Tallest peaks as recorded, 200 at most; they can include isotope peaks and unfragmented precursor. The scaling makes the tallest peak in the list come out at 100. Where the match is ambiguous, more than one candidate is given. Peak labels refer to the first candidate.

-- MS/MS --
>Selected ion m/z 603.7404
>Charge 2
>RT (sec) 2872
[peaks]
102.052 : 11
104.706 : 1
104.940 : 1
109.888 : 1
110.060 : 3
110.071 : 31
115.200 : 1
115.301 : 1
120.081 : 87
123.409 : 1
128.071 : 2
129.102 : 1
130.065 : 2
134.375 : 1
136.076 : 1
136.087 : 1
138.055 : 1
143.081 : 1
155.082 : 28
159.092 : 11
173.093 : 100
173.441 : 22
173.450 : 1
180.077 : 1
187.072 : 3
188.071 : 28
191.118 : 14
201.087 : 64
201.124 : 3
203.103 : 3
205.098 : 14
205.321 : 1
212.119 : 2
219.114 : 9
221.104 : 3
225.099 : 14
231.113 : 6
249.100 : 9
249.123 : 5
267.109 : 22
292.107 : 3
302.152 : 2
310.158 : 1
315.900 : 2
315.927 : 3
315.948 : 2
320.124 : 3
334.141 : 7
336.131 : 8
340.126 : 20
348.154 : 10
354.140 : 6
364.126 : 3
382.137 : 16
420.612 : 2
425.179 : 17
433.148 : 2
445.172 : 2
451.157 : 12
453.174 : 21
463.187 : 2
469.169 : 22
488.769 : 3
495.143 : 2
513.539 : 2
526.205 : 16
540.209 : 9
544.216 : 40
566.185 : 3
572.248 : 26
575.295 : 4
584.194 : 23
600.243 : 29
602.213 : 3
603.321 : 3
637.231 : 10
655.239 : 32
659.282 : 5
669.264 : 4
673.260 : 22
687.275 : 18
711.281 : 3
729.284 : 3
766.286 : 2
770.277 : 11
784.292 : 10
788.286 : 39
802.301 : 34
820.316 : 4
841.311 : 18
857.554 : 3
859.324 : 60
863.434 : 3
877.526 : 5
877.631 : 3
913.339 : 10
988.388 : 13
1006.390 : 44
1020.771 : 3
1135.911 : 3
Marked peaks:
m/z 205.098: y1 +W
m/z 320.124: y2 +D
m/z 544.216: y4 +HS
m/z 673.260: y5 +E
m/z 788.286: y6 +D
m/z 859.324: y7 +A
m/z 1006.390: y8 +F
m/z 201.087: b2 +AE
m/z 348.154: b3 +F
m/z 526.205: y4-H2O
m/z 770.277: y6-H2O
m/z 841.311: y7-H2O
m/z 988.388: y8-H2O
m/z 173.093: a2
m/z 187.072: internal AD
m/z 191.118: internal FA-CO
m/z 219.114: internal FA
m/z 225.099: internal HS
m/z 249.100: internal EH-H2O
m/z 267.109: internal EH
m/z 334.141: internal FAD
m/z 336.131: internal EHS-H2O
m/z 340.126: internal HSD
m/z 354.140: internal EHS
m/z 364.126: internal DEH-H2O
m/z 382.137: internal DEH
m/z 453.174: internal ADEH
m/z 463.187: internal EFAD
m/z 469.169: internal DEHS
m/z 110.071: imm. H
m/z 120.081: imm. F
m/z 159.092: imm. W
First choice: AEFADEHSDW
How sure: 0.99
Modifications: none | Chemical formula: C53H67N13O20 | Monoisotopic mass: 1205.4625 Da | Precursor mass error: +3.1 ppm | Intensity explained: 63% | Bonds covered: 7 of 9 | Protein: Interleukin-10 receptor subunit beta (IL10RB, Q08334) | Protein's organism: Homo sapiens

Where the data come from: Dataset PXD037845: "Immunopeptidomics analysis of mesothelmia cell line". Sample from Homo sapiens. Digestion protocol: none (no protease). What were the spectra measured on? Orbitrap Fusion.